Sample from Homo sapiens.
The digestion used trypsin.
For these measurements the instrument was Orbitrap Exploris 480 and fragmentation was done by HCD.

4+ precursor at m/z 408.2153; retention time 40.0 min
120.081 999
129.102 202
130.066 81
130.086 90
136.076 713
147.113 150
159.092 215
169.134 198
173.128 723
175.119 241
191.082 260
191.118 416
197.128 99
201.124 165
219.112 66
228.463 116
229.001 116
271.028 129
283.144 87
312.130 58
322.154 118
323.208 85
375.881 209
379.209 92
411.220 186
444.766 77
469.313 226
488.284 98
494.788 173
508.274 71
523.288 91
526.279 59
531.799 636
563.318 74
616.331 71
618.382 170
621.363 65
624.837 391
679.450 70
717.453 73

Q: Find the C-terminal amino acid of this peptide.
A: R = arginine.

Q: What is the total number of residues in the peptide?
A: 13 residues long.

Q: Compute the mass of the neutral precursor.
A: 1628.832 Da, the result of (m/z minus 1.00728) times 4.

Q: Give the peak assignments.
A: 175.119 is y1 +R; 444.766 is y7++; 488.284 is y8++ +S; 531.799 is y9++ +S; 624.837 is y10++ +W; 219.112 is b2 +AF; 508.274 is y4-NH3; 621.363 is y5-NH3; 523.288 is y9-NH3++; 616.331 is y10-NH3++; 191.118 is a2; 312.130 is SSH internal; 120.081 is imm(F); 136.076 is imm(Y); 159.092 is imm(W)

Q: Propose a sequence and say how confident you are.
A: AFYWSSHLIGHRR [0.99]

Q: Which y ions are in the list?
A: y1, y7, y8, y9 and y10.

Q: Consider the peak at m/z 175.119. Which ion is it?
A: The peak at m/z 175.119 comes from y1, that is, the last residue (R), charge 1+.

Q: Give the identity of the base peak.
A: m/z 120.081 is labelled imm(F), which refers to the immonium ion of phenylalanine.

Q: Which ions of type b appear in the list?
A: b2.